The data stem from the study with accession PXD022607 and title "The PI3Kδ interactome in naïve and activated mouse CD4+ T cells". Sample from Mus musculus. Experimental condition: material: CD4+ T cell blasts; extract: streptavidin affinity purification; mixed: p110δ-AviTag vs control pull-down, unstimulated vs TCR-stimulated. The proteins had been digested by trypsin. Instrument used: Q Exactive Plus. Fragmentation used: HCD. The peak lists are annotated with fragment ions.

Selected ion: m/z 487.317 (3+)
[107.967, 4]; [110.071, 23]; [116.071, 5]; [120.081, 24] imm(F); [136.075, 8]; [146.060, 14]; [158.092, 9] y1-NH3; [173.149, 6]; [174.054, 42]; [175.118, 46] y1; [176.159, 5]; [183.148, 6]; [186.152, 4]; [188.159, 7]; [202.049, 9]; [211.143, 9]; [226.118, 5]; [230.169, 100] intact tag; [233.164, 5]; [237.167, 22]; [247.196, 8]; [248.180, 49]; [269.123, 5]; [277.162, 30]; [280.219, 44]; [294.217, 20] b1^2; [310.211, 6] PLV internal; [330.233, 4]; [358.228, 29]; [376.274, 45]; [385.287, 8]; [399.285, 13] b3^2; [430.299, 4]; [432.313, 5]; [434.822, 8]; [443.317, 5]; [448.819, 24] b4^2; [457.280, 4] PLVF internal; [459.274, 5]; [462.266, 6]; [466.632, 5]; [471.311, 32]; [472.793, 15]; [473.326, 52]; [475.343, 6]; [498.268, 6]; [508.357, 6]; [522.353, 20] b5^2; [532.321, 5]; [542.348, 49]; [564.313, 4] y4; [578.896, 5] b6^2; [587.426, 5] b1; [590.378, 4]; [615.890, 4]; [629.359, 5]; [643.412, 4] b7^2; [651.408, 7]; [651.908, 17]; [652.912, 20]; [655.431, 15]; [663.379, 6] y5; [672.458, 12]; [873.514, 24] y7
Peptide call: [TMT6plex]-K[TMT6plex]PLVFLER
Conf.: 99%
Other contenders: none found
Matched intensity: 31%; Bond coverage: 6 of 7; Protein's organism: Mus musculus